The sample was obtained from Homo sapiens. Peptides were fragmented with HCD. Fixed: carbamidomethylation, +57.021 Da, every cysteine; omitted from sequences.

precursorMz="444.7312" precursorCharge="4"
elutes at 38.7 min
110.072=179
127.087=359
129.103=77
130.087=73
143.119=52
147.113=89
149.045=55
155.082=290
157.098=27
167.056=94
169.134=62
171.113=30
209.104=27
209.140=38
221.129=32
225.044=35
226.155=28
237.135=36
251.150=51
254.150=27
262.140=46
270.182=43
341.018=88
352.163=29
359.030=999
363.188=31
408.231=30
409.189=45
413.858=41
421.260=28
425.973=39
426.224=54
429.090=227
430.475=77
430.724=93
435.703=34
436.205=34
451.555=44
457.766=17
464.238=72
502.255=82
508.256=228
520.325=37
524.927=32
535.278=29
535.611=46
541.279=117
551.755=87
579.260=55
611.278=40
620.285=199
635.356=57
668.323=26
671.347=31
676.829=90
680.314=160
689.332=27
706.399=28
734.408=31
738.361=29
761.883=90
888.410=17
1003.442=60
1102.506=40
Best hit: GPVGLLHVDAHTDTTDK
Assignment confidence: 99%
Modified residues: none
Formula: C76H122N22O27
Theoretical neutral mass: 1774.8850 Da
Precursor error: +6.0 ppm
Matched intensity: 59%
From protein: Guanidino acid hydrolase, mitochondrial (AGMAT, Q9BSE5)
Species: Homo sapiens
Fragment ions: {"y1 +K": 147.113, "y2 +D": 262.140, "y3 +T": 363.188, "y4 +T": 464.238, "y5 +D": 579.260, "y6 +T": 680.314, "y7++ +H": 409.189, "y8 +A": 888.410, "y9 +D": 1003.442, "y10 +V": 1102.506, "y10++": 551.755, "y11++ +H": 620.285, "y11+++": 413.858, "y12++ +L": 676.829, "y12+++": 451.555, "y14++ +GL": 761.883, "y14+++": 508.256, "y15+++ +V": 541.279, "y16++++ +P": 430.475, "b2 +GP": 155.082, "b3 +V": 254.150, "y1-H2O": 129.103, "y1-NH3": 130.087, "y8-H2O++": 435.703, "y11-H2O++": 611.278, "a2": 127.087, "a3": 226.155, "internal-GL-CO": 143.119, "internal-VG": 157.098, "internal-GL": 171.113, "internal-AH": 209.104, "internal-HV-CO": 209.140, "internal-HV": 237.135, "internal-LH": 251.150, "internal-VGL": 270.182, "internal-HVD": 352.163, "internal-GLLH": 421.260, "imm(H)": 110.072, "y16++++ iso1": 430.724, "y8-H2O++ iso1": 436.205}